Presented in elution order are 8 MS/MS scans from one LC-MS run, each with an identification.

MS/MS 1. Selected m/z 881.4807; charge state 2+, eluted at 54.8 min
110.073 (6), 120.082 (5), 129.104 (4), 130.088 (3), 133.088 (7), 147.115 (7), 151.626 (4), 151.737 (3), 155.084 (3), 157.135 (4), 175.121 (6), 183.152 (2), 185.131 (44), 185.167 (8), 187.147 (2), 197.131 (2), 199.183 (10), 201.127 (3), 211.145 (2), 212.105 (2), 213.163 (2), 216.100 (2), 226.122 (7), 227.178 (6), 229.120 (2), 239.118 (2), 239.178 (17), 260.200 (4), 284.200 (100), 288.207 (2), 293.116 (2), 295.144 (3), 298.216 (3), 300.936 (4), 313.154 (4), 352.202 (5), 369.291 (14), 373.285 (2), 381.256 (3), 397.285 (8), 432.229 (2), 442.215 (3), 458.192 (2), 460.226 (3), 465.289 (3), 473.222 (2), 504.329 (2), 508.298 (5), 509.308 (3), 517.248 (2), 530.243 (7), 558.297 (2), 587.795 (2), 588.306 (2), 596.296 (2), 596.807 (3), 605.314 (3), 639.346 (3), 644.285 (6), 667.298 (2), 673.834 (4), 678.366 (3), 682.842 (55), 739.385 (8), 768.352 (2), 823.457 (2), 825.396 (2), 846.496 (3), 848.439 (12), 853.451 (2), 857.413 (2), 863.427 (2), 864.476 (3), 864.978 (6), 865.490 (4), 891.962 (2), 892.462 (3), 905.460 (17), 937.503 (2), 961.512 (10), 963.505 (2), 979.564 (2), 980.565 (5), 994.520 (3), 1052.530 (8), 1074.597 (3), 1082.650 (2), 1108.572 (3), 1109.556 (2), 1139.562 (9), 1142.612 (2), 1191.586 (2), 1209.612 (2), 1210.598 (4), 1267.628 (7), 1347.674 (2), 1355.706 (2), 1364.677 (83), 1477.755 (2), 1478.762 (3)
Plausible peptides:
1. LAVIPGASFGPGGEGYIR with an M+1 precursor (99%)
Monoisotopic mass: 1759.9257 Da | Share of listed intensity explained: 66% | Cleavages seen: 12 of 17
Explained peaks: 175.121 y1 +R, 288.207 y2 +I, 508.298 y4 +GY, 848.439 y8, 905.460 y9 +G, 1052.530 y10 +F, 1139.562 y11 +S, 1210.598 y12 +A, 1267.628 y13 +G, 1364.677 y14 +P, 682.842 y14++, 1477.755 y15 +I, 739.385 y15++, 185.131 b2 +LA, 284.200 b3 +V, 397.285 b4 +I, 673.834 y14-H2O++, 157.135 a2, 369.291 a4, 155.084 int PG, 183.152 int IP-CO, 185.167 int VI-CO, 211.145 int IP, 212.105 int GPG, 213.163 int VI, 216.100 int GAS, 226.122 int PGA, 313.154 int PGAS, 381.256 int AVIP, 460.226 int PGASF, 517.248 int PGASFG, 120.082 Imm-F, 1478.762 y15 isotope

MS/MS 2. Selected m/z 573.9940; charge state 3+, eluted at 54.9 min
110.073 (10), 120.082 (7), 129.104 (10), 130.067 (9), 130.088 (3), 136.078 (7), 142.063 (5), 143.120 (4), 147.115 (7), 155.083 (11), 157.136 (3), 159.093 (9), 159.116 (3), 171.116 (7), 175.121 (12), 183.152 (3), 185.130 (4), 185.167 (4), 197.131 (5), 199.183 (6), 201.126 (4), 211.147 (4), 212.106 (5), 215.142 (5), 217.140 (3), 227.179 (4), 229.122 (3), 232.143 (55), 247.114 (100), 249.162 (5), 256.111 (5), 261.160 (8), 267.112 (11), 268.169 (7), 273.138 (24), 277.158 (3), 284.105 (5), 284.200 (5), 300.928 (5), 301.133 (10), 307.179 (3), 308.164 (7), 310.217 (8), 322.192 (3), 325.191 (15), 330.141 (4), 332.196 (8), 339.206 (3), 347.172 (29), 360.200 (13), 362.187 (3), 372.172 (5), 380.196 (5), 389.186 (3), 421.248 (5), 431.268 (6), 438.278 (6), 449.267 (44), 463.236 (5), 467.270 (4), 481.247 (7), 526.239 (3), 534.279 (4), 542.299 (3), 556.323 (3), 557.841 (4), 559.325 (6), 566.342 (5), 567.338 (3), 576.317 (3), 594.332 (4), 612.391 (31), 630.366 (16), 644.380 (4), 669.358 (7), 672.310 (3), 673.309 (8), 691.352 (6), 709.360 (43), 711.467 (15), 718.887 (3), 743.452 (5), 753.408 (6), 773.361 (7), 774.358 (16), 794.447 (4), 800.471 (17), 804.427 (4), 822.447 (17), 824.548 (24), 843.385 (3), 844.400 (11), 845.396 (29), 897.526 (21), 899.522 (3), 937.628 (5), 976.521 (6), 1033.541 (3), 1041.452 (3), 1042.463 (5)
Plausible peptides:
1. HELTIDLPGLAQVANK with an M+1 precursor (99%)
Monoisotopic mass: 1717.9363 Da | Share of listed intensity explained: 31% | Cleavages seen: 14 of 15
Explained peaks: 147.115 y1 +K, 261.160 y2 +N, 332.196 y3 +A, 431.268 y4 +V, 559.325 y5 +Q, 630.366 y6 +A, 743.452 y7 +L, 800.471 y8 +G, 897.526 y9 +P, 449.267 y9++, 267.112 b2 +HE, 380.196 b3 +L, 481.247 b4 +T, 594.332 b5 +I, 709.360 b6 +D, 822.447 b7 +L, 976.521 b9 +PG, 129.104 y1-H2O, 130.088 y1-NH3, 542.299 y5-NH3, 362.187 b3-H2O, 463.236 b4-H2O, 576.317 b5-H2O, 691.352 b6-H2O, 794.447 a7, 268.169 int LPG, 339.206 int PGLA, 467.270 int PGLAQ, 110.073 Imm-H

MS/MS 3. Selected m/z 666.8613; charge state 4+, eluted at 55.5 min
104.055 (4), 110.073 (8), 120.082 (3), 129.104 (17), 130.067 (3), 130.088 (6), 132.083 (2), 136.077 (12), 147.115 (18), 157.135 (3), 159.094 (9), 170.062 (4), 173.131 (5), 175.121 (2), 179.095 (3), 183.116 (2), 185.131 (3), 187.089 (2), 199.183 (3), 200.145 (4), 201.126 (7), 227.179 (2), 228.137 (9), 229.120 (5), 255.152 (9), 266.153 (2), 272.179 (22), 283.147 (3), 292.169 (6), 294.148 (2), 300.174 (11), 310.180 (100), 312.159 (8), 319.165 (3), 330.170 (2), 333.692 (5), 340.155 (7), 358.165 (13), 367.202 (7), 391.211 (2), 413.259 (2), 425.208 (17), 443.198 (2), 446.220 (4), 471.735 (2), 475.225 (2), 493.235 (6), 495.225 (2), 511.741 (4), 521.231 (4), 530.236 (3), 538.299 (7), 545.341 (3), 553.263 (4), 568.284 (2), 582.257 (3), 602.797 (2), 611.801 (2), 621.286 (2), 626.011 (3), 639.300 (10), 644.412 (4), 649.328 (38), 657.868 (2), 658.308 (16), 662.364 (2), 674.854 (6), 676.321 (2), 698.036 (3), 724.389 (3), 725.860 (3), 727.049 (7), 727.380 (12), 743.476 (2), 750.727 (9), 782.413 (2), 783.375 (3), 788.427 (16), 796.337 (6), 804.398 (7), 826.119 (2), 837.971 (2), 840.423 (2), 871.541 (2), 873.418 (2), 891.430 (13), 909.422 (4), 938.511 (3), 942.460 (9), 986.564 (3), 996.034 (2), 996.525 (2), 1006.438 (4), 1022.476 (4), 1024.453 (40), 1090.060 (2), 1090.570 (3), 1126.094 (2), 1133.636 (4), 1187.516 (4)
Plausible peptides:
1. WLLASTN[Deamidated]SNVKVPVEEIDSTFRR with an M+2 precursor (85%)
2. WLLASTNSN[Deamidated]VKVPVEEIDSTFRR with an M+2 precursor (5%)
Monoisotopic mass: 2661.3762 Da | Share of listed intensity explained: 17% | Cleavages seen: 12 of 22
Explained peaks for the first candidate: 175.121 y1 +R, 333.692 y5++, 674.854 y11++, 724.389 y12++ +V, 837.971 y14++ +VK, 938.511 y16++ +SN, 626.011 y16+++, 996.034 y17++ +N[Deamidated], 698.036 y18+++ +T, 1090.060 y19++ +S, 727.049 y19+++, 750.727 y20+++ +A, 826.119 y22+++ +LL, 300.174 b2 +WL, 413.259 b3 +L, 657.868 b12++, 568.284 y9-NH3++, 272.179 a2, 120.082 Imm-F, 159.094 Imm-W, 727.380 y19+++ isotope, 1090.570 y19++ isotope

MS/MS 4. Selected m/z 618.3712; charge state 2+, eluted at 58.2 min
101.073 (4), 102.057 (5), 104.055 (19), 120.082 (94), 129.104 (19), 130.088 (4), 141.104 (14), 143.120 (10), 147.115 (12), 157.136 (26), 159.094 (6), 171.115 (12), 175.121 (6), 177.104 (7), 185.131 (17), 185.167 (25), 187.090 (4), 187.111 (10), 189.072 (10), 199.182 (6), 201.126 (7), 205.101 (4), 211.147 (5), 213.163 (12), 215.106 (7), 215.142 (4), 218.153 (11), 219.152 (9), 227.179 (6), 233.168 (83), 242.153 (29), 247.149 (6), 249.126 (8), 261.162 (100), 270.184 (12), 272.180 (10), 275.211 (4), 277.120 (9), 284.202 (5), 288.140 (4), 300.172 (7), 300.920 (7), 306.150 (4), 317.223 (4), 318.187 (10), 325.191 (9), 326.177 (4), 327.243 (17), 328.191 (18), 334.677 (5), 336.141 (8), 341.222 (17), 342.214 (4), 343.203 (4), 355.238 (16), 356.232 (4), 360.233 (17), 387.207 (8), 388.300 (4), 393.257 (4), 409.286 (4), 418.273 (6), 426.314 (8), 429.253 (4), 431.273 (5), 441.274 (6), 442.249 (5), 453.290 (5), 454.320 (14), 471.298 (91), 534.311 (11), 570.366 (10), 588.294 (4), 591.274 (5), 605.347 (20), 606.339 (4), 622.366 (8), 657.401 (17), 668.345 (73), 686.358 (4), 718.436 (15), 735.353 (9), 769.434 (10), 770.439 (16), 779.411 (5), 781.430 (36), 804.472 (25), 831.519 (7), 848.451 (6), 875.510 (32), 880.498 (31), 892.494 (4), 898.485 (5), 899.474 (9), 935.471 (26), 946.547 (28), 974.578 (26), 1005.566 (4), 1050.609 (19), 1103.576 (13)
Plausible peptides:
1. LFVAFSVPLNK with an M+1 precursor (99%)
Monoisotopic mass: 1233.7121 Da | Share of listed intensity explained: 40% | Cleavages seen: 8 of 10
Explained peaks: 147.115 y1 +K, 471.298 y4 +PLN, 570.366 y5 +V, 657.401 y6 +S, 804.472 y7 +F, 875.510 y8 +A, 261.162 b2 +LF, 360.233 b3 +V, 431.273 b4 +A, 974.578 b9, 129.104 y1-H2O, 130.088 y1-NH3, 356.232 y3-H2O, 453.290 y4-H2O, 429.253 y8-H2O++, 233.168 a2, 288.140 int AFS-H2O, 306.150 int AFS, 318.187 int FVA, 325.191 int PLN, 120.082 Imm-F

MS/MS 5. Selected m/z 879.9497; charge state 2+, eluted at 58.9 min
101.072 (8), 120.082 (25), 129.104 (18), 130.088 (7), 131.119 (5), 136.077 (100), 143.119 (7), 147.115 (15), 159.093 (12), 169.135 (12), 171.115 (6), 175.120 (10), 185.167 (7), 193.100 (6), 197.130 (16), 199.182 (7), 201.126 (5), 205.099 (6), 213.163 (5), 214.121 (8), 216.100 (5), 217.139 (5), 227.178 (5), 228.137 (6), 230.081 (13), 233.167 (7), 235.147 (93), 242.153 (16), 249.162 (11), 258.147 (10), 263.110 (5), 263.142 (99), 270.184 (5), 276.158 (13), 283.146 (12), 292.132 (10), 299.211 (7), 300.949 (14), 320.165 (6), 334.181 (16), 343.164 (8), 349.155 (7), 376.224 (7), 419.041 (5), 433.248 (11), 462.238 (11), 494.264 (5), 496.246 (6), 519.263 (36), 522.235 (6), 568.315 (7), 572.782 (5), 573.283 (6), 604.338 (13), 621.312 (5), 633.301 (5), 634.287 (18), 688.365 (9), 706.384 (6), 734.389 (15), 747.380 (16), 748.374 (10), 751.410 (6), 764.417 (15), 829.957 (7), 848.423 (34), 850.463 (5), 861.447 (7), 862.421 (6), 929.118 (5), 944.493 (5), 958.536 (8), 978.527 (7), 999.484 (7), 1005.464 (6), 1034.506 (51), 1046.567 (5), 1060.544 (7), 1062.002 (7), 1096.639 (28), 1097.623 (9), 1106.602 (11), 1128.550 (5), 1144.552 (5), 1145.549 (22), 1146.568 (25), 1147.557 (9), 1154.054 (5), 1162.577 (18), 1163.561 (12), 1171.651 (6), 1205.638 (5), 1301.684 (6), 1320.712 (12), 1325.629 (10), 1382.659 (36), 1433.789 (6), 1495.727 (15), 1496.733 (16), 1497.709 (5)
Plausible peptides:
1. VYLGYQWTLDGWEK with an M+1 precursor (90%)
Monoisotopic mass: 1756.8461 Da | Share of listed intensity explained: 57% | Cleavages seen: 12 of 13
Explained peaks: 147.115 y1 +K, 276.158 y2 +E, 462.238 y3 +W, 519.263 y4 +G, 634.287 y5 +D, 747.380 y6 +L, 848.423 y7 +T, 1034.506 y8 +W, 1162.577 y9 +Q, 1325.629 y10 +Y, 1382.659 y11 +G, 1495.727 y12 +L, 748.374 y12++, 263.142 b2 +VY, 376.224 b3 +L, 433.248 b4 +G, 129.104 y1-H2O, 130.088 y1-NH3, 258.147 y2-H2O, 1144.552 y9-H2O, 1145.549 y9-NH3, 572.782 y9-H2O++, 235.147 a2, 143.119 int LG-CO, 171.115 int LG, 292.132 int YQ, 334.181 int YLG, 349.155 int GYQ, 101.072 Imm-Q, 136.077 Imm-Y, 159.093 Imm-W, 573.283 y9-H2O++ isotope, 1496.733 y12 isotope

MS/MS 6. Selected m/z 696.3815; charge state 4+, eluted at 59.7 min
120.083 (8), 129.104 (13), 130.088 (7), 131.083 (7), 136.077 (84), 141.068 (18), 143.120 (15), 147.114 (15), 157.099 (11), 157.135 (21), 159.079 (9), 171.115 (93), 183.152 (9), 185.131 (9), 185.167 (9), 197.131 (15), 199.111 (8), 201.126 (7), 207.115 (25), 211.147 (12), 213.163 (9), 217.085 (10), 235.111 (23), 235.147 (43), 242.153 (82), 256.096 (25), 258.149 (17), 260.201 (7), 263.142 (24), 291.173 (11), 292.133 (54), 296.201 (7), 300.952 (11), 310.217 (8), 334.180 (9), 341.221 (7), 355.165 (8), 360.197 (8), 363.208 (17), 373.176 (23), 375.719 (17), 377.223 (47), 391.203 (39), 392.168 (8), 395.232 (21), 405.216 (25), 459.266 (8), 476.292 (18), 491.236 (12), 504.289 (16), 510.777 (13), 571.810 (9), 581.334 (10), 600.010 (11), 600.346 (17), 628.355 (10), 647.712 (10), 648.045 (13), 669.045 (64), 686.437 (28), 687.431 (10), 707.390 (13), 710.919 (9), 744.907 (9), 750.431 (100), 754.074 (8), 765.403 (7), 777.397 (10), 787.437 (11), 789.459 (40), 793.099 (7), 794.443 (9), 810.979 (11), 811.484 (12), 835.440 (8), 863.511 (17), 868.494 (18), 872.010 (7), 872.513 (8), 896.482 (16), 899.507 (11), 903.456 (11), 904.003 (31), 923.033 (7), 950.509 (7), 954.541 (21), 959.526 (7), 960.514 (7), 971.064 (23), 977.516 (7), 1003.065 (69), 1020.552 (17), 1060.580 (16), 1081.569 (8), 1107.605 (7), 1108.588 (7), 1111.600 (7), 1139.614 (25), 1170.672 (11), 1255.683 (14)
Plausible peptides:
1. IGAYVGTDPTADSLHLGHLIPFM[Oxidation]VLK with an M+1 precursor (98%)
Monoisotopic mass: 2780.4571 Da | Share of listed intensity explained: 72% | Cleavages seen: 16 of 25
Explained peaks: 147.114 y1 +K, 260.201 y2 +L, 750.431 y6, 375.719 y6++, 863.511 y7 +I, 710.919 y12++, 810.979 y14++ +SL, 868.494 y15++ +D, 904.003 y16++ +A, 954.541 y17++ +T, 1003.065 y18++ +P, 669.045 y18+++, 1060.580 y19++ +D, 707.390 y19+++, 1139.614 y21++ +GT, 793.099 y22+++ +V, 171.115 b2 +IG, 242.153 b3 +A, 405.216 b4 +Y, 504.289 b5 +V, 903.456 b18++, 129.104 y1-H2O, 130.088 y1-NH3, 686.437 y6-CH4SO, 872.010 y16-CH4SO++, 971.064 y18-CH4SO++, 143.120 a2, 377.223 a4, 476.292 a5, 131.083 int GT-CO, 141.068 int GT-H2O, 157.099 int VG, 159.079 int GT, 183.152 int IP-CO, 185.167 int VL-CO, 199.111 int PT, 201.126 int SL, 207.115 int AY-CO, 211.147 int IP, 213.163 int VL, 217.085 int TD, 235.111 int AY, 235.147 int YV-CO, 258.149 int VGT, 263.142 int YV, 292.133 int GAY, 334.180 int AYV, 360.197 int M[Oxidation]VL, 373.176 int VGTD, 391.203 int GAYV, 392.168 int PFM[Oxidation], 491.236 int PFM[Oxidation]V, 120.083 Imm-F, 136.077 Imm-Y, 811.484 y14++ isotope, 872.513 y16-CH4SO++ isotope

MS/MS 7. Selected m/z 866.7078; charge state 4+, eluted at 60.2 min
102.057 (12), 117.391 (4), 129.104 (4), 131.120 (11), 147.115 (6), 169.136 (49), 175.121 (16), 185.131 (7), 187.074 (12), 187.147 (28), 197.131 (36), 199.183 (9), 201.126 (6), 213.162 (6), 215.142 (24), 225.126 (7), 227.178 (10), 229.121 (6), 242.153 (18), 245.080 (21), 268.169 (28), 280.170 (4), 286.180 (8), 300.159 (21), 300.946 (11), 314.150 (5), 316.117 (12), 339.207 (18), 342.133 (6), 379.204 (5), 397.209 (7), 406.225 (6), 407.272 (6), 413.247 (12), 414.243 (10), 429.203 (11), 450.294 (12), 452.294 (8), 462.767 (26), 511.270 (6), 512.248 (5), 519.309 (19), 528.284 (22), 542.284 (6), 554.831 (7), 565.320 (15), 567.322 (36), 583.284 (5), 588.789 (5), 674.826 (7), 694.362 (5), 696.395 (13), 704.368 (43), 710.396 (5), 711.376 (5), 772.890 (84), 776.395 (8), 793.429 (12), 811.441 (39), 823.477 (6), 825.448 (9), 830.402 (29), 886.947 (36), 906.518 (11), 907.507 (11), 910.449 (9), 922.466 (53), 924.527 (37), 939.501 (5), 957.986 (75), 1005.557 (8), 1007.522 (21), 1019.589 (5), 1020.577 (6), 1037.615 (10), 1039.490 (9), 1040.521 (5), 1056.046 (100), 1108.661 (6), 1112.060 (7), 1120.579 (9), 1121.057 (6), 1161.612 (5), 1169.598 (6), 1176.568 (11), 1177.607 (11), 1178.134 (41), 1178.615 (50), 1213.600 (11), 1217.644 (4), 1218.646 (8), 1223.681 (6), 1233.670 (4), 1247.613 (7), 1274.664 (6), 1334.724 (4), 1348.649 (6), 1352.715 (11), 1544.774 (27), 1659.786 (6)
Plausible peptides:
1. TLAQNPSVLLADEPVAALDPVTAHEVMDDFKR with an M+1 precursor (99%)
Monoisotopic mass: 3461.7501 Da | Share of listed intensity explained: 74% | Cleavages seen: 23 of 31
Explained peaks: 175.121 y1 +R, 565.320 y4 +DFK, 910.449 y7 +VMD, 1039.490 y8 +E, 1176.568 y9 +H, 588.789 y9++, 1247.613 y10 +A, 1348.649 y11 +T, 674.826 y11++, 1544.774 y13 +PV, 772.890 y13++, 1659.786 y14 +D, 830.402 y14++, 886.947 y15++ +L, 922.466 y16++ +A, 957.986 y17++ +A, 1007.522 y18++ +V, 1056.046 y19++ +P, 704.368 y19+++, 1120.579 y20++ +E, 1213.600 y22++ +AD, 215.142 b2 +TL, 286.180 b3 +A, 414.243 b4 +Q, 528.284 b5 +N, 811.441 b8 +PSV, 924.527 b9 +L, 1037.615 b10 +L, 1108.661 b11 +A, 1223.681 b12 +D, 1352.715 b13 +E, 1112.060 y20-NH3++, 197.131 b2-H2O, 268.169 b3-H2O, 397.209 b4-NH3, 694.362 b7-H2O, 793.429 b8-H2O, 906.518 b9-H2O, 907.507 b9-NH3, 1020.577 b10-NH3, 1334.724 b13-H2O, 187.147 a2, 185.131 int LA, 187.074 int AD, 199.183 int LL-CO, 201.126 int VT, 213.162 int VL, 227.178 int LL, 229.121 int LD, 242.153 int VAA, 245.080 int DE, 300.159 int LAD, 314.150 int AQN, 316.117 int ADE, 339.207 int PVAA, 342.133 int DEP, 413.247 int LLAD, 429.203 int LADE, 452.294 int PVAAL, 567.322 int PVAALD, 102.057 Imm-E

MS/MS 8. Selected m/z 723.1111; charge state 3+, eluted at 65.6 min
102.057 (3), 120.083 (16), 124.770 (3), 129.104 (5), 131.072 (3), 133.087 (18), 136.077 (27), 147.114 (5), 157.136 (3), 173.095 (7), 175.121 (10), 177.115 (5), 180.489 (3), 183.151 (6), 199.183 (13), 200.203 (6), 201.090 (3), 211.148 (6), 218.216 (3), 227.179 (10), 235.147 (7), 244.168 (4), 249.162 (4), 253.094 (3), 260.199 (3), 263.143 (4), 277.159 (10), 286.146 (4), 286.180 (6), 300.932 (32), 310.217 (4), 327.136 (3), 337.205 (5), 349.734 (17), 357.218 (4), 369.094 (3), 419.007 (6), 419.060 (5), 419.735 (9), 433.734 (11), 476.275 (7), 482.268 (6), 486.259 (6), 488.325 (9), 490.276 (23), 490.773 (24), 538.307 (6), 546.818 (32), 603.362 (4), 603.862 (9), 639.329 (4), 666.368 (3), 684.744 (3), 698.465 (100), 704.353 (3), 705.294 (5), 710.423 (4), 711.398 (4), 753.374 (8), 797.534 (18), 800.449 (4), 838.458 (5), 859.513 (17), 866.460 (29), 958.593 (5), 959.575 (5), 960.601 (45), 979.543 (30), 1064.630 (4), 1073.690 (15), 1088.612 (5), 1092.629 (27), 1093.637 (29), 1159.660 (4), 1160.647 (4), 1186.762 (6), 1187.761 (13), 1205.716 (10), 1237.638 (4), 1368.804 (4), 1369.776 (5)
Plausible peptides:
1. AAQRPDNILLIYVPIVLTR with an M+2 precursor (99%)
Monoisotopic mass: 2164.2732 Da | Share of listed intensity explained: 66% | Cleavages seen: 10 of 18
Explained peaks: 175.121 y1 +R, 488.325 y4 +VLT, 698.465 y6 +PI, 349.734 y6++, 797.534 y7 +V, 960.601 y8 +Y, 1073.690 y9 +I, 1186.762 y10 +L, 639.329 b6, 753.374 b7 +N, 866.460 b8 +I, 433.734 b8++, 979.543 b9 +L, 490.276 b9++, 1092.629 b10 +L, 546.818 b10++, 1205.716 b11 +I, 603.362 b11++, 538.307 b10-NH3++, 838.458 a8, 1064.630 a10, 183.151 int PI-CO, 199.183 int IL-CO, 211.148 int PI, 227.179 int IL, 235.147 int YV-CO, 249.162 int IY-CO, 263.143 int YV, 277.159 int IY, 310.217 int VPI, 327.136 int PDN, 136.077 Imm-Y, 603.862 b11++ isotope, 1093.637 b10 isotope, 1187.761 y10 isotope

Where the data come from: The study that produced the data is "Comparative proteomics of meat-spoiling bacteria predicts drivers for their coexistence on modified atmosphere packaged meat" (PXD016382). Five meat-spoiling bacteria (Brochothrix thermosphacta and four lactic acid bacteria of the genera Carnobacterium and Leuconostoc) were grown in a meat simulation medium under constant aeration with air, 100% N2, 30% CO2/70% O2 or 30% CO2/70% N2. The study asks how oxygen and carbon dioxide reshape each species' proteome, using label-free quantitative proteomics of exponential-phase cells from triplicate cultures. Sample details: material: bacterial cells; medium: meat simulation medium; time: exponential growth phase. The protease used was trypsin. Measured on Q Exactive HF-X (HCD).